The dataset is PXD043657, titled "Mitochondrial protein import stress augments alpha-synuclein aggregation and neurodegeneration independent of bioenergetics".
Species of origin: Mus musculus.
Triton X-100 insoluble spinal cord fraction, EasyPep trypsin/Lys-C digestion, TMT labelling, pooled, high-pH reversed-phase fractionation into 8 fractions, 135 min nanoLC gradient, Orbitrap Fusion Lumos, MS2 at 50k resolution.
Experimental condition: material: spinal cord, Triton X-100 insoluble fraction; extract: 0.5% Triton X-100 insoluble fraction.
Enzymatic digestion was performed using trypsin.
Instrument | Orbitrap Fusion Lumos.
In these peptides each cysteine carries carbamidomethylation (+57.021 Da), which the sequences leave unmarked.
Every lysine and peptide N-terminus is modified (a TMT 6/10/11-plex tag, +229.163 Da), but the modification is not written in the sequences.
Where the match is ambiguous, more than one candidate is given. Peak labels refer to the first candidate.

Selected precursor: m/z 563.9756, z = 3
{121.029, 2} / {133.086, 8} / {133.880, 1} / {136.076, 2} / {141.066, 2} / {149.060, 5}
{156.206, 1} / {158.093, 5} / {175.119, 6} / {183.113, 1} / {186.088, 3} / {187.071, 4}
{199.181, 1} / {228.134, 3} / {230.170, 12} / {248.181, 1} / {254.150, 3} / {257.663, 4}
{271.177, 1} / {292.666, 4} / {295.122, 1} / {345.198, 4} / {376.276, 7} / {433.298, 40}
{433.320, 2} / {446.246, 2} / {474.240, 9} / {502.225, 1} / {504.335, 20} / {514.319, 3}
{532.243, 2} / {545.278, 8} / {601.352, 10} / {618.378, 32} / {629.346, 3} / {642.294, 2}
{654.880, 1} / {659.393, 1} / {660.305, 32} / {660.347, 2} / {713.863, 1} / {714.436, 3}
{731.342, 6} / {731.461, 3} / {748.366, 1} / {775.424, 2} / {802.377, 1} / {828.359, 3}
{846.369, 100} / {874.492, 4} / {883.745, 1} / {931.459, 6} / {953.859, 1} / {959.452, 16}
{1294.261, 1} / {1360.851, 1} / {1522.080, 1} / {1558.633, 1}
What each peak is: 376.276 y1 +K; 433.298 y2 +G; 504.335 y3 +A; 618.378 y4 +N; 731.461 y5 +I; 345.198 b1 +D; 474.240 b2 +E; 545.278 b3 +A; 660.305 b4 +D; 731.342 b5 +A; 846.369 b6 +D; 959.452 b7 +L; 601.352 y4-NH3; 714.436 y5-NH3; 642.294 b4-H2O; 828.359 b6-H2O; 446.246 a2; 931.459 a7; 158.093 internal NA-CO; 186.088 internal NA; 187.071 internal AD; 228.134 internal IN; 230.170 tag ion
Proposed peptide: DEADADLINAGK
Estimated confidence: very strong, 99%
Calculated monoisotopic mass: 1688.8987 Da
Error: +3.7 ppm
Explained intensity: 81%
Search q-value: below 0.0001
Protein's organism: Mus musculus